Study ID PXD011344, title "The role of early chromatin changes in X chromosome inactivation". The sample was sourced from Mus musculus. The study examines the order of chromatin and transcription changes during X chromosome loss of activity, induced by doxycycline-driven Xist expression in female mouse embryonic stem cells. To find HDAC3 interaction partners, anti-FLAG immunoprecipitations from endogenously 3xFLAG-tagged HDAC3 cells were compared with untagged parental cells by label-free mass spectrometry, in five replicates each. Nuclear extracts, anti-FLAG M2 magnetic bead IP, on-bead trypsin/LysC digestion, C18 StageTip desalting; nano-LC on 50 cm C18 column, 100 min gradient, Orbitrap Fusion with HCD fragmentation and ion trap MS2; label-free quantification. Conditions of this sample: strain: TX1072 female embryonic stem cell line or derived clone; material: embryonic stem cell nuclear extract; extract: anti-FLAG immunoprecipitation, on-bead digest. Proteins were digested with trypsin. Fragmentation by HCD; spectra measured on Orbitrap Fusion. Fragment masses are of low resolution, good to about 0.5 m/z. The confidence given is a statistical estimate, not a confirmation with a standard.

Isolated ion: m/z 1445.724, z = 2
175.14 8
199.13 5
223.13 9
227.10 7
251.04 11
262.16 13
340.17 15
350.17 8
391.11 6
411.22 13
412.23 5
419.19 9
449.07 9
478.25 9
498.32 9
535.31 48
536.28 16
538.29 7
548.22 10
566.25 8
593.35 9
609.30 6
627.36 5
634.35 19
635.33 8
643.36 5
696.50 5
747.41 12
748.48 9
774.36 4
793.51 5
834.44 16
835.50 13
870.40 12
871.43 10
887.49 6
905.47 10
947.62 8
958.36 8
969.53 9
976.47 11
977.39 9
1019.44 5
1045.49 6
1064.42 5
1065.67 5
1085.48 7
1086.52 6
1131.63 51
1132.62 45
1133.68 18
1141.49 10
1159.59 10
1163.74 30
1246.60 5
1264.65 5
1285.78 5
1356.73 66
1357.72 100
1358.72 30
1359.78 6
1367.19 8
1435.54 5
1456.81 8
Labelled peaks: 175.14 [y1 +R], 262.16 [y2 +S], 391.11 [y3 +E], 478.25 [y4 +S], 535.31 [y5 +G], 634.35 [y6 +V], 747.41 [y7 +L], 834.44 [y8 +S], 947.62 [y9 +L], 1131.63 [y11 +PS], 1356.73 [y13 +PQ], 251.04 [b2 +SY], 350.17 [b3 +V], 566.25 [b5 +SE], 905.47 [b8 +PEL], 976.47 [b9 +A], 1435.54 [b14], 419.19 [b4-18], 548.22 [b5-18], 774.36 [b7-18], 887.49 [b8-18], 1045.49 [b10-18], 1159.59 [b11-17], 1246.60 [b12-17], 223.13 [a2], 538.29 [a5], 536.28 [y5 13C], 1132.62 [y11 13C]
Best candidate: SYVSEPELASLSGDVPQPSLSLVGSESR, 99%
Elemental formula: C124H200N32O47; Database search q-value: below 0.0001; Species: Mus musculus; Order not shown by the fragments: S1-Y2, S4-E5, P6-L8, S10-D14, P16-Q17, P18-S19